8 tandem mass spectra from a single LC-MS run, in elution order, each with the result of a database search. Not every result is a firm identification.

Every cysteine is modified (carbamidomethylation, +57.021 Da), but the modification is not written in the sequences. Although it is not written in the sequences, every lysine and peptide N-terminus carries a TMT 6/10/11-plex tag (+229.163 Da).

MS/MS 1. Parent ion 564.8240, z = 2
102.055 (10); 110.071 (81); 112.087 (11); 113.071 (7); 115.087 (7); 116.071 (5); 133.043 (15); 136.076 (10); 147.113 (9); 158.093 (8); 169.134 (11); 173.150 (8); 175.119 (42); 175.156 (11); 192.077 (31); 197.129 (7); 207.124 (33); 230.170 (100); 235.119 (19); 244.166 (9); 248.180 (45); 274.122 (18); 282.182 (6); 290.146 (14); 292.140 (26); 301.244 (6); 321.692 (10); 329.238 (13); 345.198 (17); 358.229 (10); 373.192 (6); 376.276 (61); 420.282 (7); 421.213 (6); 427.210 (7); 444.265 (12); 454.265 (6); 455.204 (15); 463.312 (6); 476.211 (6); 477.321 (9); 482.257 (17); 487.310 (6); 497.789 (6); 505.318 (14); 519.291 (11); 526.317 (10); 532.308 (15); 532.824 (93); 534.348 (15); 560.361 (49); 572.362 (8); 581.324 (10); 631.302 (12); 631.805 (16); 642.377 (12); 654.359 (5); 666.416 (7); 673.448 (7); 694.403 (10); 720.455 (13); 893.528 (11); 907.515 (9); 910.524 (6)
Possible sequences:
- DHVIM[Oxidation]LR - uncertain, 60%
Fragment annotation: y1 (175.119), b1 (345.198), b2 (482.257), b3 (581.324), b4 (694.403), y1-17 (158.093), y6-64 (720.455), a2 (454.265), a4 (666.416), parent-64(2+) (532.824), imm H (110.071), imm R-17 (112.087), whole tag (230.170)

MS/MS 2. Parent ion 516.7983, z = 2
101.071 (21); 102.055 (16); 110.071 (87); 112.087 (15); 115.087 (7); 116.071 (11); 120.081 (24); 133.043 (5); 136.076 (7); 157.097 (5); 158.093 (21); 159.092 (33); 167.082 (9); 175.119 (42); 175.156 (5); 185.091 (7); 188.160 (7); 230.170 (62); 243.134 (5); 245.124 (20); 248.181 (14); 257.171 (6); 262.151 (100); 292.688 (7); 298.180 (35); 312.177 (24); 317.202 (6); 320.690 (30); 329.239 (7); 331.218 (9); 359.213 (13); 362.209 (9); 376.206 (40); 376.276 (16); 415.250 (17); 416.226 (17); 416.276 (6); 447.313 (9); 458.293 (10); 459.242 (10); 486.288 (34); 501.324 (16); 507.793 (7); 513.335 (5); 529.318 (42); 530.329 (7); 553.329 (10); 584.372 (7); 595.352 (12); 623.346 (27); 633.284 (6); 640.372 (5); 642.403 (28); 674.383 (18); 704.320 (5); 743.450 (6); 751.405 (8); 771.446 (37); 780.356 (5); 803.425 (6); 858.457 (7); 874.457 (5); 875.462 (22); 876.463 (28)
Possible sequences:
- EGILESR - favoured, 80%
Fragment annotation: y1 (175.119), y2 (262.151), y6 (674.383), b1 (359.213), b3 (529.318), b4 (642.403), b5 (771.446), y1-17 (158.093), y2-17 (245.124), a1 (331.218), a3 (501.324), a5 (743.450), parent-18(2+) (507.793), imm E (102.055), imm R-17 (112.087), whole tag (230.170)

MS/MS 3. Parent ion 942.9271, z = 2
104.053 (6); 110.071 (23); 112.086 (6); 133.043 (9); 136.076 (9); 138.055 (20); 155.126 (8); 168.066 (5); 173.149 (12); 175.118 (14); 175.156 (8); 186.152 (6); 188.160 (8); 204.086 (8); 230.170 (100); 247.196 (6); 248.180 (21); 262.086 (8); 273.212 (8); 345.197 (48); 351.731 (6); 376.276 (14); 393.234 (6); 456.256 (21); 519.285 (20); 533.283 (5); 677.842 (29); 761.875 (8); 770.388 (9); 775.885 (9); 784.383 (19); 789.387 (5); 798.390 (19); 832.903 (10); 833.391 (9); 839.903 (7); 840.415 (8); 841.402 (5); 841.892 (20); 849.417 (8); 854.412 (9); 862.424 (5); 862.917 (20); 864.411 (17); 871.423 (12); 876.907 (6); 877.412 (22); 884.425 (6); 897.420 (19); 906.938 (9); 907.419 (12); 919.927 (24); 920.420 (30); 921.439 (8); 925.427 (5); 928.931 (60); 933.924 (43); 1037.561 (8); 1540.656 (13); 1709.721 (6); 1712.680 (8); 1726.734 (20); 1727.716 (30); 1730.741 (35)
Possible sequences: unknown

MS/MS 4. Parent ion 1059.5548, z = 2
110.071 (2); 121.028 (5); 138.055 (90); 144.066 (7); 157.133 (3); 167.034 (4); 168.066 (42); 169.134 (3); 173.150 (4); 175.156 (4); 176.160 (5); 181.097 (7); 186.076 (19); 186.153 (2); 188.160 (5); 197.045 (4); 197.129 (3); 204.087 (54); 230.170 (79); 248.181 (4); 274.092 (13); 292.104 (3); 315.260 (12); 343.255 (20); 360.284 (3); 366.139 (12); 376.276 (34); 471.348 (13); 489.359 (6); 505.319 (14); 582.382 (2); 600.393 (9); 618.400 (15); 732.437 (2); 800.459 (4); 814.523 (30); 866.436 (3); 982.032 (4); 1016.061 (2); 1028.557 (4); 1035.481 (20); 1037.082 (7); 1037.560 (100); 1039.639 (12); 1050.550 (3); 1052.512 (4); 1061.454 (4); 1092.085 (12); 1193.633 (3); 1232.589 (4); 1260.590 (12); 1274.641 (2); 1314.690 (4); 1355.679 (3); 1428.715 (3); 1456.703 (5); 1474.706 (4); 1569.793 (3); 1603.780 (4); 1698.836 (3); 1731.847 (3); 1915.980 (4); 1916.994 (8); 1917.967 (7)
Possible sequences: unknown

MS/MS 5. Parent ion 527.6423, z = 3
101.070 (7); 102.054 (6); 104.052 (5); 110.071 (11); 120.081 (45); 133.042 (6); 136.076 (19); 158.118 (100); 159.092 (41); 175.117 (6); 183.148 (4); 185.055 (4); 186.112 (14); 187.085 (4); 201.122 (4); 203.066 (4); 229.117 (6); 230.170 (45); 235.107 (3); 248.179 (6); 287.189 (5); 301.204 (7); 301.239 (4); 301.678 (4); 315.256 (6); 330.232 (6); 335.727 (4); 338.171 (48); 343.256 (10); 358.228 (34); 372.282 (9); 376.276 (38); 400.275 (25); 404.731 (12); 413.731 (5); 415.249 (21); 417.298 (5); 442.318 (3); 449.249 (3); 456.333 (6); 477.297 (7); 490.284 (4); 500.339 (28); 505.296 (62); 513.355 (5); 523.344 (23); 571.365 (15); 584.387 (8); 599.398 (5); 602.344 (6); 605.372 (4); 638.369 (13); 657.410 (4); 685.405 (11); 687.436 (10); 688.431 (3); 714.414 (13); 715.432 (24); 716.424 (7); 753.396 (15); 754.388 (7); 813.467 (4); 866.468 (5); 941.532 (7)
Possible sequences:
- QFPILDDFK - secure, 98%
Formula: C70[13C]8H119N13[15N]2O19
Protein match: Serpin family D member 1 (SERPIND1, A0A8I3PPY1)
Species: Canis lupus
Fragment annotation: y1 (376.276), y2 (523.344), y3 (638.369), y4 (753.396), y6(2+) (490.284), b1 (358.228), b2 (505.296), b3 (602.344), b4 (715.432), a1 (330.232), a2 (477.297), a4 (687.436), imm Q (101.070), imm F (120.081), whole tag (230.170)

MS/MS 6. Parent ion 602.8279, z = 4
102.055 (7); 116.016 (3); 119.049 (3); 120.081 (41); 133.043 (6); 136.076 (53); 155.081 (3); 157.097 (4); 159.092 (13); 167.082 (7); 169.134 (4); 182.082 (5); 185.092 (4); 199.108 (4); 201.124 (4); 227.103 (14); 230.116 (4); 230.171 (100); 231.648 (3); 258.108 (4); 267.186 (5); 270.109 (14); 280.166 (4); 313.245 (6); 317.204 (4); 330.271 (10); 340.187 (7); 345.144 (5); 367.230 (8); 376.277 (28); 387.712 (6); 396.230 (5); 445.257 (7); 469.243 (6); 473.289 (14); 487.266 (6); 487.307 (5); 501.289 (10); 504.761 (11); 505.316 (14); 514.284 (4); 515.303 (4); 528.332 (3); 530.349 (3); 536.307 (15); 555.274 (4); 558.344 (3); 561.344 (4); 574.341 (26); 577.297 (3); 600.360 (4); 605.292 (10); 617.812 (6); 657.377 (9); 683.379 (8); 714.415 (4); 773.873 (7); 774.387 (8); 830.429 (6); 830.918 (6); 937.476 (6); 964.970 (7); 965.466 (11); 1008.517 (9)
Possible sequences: unassigned

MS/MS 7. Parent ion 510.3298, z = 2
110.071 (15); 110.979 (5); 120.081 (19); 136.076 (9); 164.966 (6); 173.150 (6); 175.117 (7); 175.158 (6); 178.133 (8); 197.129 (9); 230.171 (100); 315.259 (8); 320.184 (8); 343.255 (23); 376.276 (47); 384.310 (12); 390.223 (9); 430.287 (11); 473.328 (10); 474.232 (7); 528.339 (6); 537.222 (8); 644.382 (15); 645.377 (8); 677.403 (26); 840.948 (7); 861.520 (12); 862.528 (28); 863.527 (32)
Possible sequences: unknown

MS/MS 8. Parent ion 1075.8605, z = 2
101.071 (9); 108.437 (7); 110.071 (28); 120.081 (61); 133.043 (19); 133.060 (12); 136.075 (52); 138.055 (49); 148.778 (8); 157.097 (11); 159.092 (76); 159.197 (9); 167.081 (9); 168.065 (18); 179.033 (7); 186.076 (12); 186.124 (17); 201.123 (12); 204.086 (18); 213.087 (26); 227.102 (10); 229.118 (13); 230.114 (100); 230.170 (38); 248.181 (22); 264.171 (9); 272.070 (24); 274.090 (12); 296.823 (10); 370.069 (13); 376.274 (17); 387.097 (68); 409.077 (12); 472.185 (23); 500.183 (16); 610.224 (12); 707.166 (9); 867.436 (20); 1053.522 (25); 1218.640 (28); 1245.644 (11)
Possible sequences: unknown

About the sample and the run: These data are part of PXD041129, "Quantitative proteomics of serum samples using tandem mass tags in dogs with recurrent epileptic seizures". Species: Canis lupus. Recorded for this sample: material: serum. Protease used: trypsin. Instrument used: Q Exactive.